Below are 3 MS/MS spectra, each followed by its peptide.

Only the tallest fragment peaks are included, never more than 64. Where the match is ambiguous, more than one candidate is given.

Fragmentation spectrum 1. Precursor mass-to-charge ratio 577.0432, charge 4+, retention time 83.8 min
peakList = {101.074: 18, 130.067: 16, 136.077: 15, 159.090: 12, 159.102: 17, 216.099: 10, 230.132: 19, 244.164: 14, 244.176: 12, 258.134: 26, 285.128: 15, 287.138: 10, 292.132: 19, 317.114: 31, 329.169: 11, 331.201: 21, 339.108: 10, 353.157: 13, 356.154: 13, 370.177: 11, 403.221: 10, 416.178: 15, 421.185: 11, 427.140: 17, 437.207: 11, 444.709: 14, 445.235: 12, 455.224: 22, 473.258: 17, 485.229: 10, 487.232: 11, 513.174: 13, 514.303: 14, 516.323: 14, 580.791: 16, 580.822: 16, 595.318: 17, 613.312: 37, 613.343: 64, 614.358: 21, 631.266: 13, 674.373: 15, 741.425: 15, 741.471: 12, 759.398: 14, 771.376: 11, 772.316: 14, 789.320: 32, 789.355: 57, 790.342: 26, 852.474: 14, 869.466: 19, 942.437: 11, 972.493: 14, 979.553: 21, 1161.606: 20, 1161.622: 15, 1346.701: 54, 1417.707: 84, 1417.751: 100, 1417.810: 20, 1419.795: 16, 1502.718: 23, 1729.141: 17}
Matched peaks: y2 at 244.16; y3 at 331.20; y4 2+ at 230.13; y6 at 613.34; y7 at 741.43; y11 at 1346.70; y12 at 1417.71; y12 3+ at 473.26; b3 at 287.14; b8 at 789.36; y6-H2O at 595.32; y8-NH3 at 852.47; y9-H2O at 979.55; b4-H2O at 356.15; b5-H2O at 455.22; b8-NH3 at 772.32; b10-NH3 at 942.44; int(SND) at 317.11; int(PGQS) at 370.18; int(VSND) at 416.18; imm. Y at 136.08; imm. W at 159.09
ID: ASQSVSNDVAWYQQKPGQSPK - 0.90
Neutral mass: 2304.144 Da
Residues the ladder does not order: A1-Q3, S4-D8, W11-Q14, P16-G17, P20-K21

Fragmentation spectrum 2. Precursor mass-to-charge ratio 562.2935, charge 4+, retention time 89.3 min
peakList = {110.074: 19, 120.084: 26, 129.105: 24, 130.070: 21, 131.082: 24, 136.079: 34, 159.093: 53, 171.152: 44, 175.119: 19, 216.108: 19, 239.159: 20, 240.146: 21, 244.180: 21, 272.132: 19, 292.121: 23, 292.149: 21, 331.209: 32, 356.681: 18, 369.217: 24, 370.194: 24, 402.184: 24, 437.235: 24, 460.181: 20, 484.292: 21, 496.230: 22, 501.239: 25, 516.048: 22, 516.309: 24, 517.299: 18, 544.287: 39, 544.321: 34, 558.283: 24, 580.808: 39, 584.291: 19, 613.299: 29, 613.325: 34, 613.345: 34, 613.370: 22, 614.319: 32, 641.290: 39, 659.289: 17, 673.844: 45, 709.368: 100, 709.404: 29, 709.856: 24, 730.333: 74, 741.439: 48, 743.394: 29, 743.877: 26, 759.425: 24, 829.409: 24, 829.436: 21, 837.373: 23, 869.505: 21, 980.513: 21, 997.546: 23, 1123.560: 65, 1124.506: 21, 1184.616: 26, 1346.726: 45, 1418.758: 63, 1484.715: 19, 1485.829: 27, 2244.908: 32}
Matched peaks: y6 at 613.33; y7 at 741.44; y9 at 997.55; y10 2+ at 580.81; y11 2+ at 673.84; y12 2+ at 709.37; y18 2+ at 980.51; b5 at 501.24; b7 at 659.29; b8 at 730.33; b9 at 829.41; b7-H2O at 641.29; a2 at 131.08; p 2+ at 1123.56; imm. W at 159.09
ID: ASQDVGTAVAWYQQKPGQSPK - 0.99
Neutral mass: 2245.145 Da
Residues the ladder does not order: A1-Q3, D4-V5, G6-T7, P16-K21

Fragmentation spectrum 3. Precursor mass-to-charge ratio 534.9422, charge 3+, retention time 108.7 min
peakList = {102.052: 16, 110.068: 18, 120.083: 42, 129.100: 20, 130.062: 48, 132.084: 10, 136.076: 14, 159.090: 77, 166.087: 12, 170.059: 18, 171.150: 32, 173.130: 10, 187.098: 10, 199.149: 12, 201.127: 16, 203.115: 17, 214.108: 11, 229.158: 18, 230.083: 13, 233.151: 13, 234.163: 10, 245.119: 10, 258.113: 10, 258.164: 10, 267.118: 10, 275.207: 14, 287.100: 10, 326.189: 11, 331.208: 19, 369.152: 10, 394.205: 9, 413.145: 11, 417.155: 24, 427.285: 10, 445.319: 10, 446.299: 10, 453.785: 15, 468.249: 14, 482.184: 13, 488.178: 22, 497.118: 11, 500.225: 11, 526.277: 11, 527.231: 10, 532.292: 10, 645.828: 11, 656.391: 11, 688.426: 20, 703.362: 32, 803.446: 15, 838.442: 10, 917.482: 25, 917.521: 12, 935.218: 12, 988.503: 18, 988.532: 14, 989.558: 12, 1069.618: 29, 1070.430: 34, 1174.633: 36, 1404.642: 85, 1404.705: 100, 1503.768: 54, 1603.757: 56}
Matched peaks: y2 at 275.21; y4 at 445.32; y6 at 688.43; y7 at 803.45; y8 at 917.48; y9 at 988.53; y12 at 1404.64; b2 at 199.15; a2 at 171.15; int(NDG) at 287.10; int(DDWA) at 488.18; imm. W at 159.09
ID: VVDDWANDGWGLKK - 0.90
Neutral mass: 1601.805 Da
Residues the ladder does not order: D3-W5, G9-W10, G11-L12

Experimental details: Biological source: Mus musculus. Methanol whole-cell extracts of mouse intestinal tissue, dried and trypsin-digested, desalted; nanoLC on a 700 mm C18 ULTRON HF-ODS column with a TripleTOF 5600; label-free quantification with 2DICAL and a Mascot search. Proteins were digested with trypsin. The peptides were measured on TripleTOF 5600.